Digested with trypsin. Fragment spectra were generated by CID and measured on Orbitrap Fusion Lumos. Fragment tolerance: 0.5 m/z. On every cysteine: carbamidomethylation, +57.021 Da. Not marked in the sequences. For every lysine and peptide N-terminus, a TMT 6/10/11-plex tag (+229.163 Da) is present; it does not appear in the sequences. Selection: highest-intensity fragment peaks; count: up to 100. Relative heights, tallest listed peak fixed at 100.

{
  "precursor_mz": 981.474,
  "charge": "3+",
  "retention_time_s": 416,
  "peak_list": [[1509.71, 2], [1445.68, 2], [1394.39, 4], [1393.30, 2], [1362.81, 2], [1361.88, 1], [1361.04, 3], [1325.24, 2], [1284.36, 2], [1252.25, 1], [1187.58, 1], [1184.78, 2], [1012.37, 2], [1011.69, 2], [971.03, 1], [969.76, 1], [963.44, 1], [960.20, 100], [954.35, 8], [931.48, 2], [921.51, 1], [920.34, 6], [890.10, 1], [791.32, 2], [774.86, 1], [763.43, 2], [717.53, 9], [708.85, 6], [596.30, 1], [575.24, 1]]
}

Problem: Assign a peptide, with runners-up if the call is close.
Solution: SEESEEPM(ox)ETDQNAKEEEK, 0.99

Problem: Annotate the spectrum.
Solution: 717.53 = y8(2+) | 1012.37 = y13(2+) | 920.34 = b6 | 1394.39 = b10 | 1509.71 = b11 | 954.35 = y12-H2O(2+) | 921.51 = b6 13C

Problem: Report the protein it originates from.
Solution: Heat shock 70 kDa protein 4 (Hspa4, Q61316), residues 503 to 521.

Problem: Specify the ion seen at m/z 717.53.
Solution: Identity of m/z 717.53: y8(2+) - the last 8 residues (QNAKEEEK), charge 2+.

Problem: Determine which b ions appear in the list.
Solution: b6, b10 and b11.

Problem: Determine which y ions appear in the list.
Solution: y8 and y13.